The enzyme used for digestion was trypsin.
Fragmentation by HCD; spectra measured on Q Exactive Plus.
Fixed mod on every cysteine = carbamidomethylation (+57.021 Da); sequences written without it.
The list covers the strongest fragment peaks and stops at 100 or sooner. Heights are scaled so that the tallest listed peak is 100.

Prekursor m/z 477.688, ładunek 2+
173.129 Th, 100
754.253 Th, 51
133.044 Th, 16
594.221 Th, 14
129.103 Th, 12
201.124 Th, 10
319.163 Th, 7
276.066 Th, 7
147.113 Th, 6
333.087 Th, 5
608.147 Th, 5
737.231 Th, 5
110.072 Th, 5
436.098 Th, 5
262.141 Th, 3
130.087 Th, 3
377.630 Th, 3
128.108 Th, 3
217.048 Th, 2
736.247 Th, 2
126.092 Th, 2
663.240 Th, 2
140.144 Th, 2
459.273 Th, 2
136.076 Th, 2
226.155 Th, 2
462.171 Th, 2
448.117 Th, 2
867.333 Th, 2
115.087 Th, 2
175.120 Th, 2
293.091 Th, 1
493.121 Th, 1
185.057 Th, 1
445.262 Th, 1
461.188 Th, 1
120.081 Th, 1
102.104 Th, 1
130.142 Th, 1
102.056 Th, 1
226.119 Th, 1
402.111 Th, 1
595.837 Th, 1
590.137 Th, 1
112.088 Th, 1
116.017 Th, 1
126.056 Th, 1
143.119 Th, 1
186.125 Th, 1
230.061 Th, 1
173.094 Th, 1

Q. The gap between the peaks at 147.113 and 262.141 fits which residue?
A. For a gap of 115.028, the match is aspartate (D), with residue mass 115.027.

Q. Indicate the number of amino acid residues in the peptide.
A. 8 residues in total.

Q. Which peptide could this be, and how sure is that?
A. SLCDCGDK
P(correct): 99%

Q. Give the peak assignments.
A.
mz,ion
173.129,a_2
754.253,y_6
133.044,imm(C(cam))
594.221,y_5
129.103,y_1-H2O
201.124,b_2
319.163,y_3
276.066,int(CD)
147.113,y_1
333.087,int(DCG)
737.231,y_6-NH3
436.098,int(CDC)
262.141,y_2
130.087,y_1-NH3
377.630,y_6++
736.247,y_6-H2O
462.171,y_4-NH3
448.117,int(DCGD)
867.333,y_7
493.121,int(CDCG)
461.188,y_4-H2O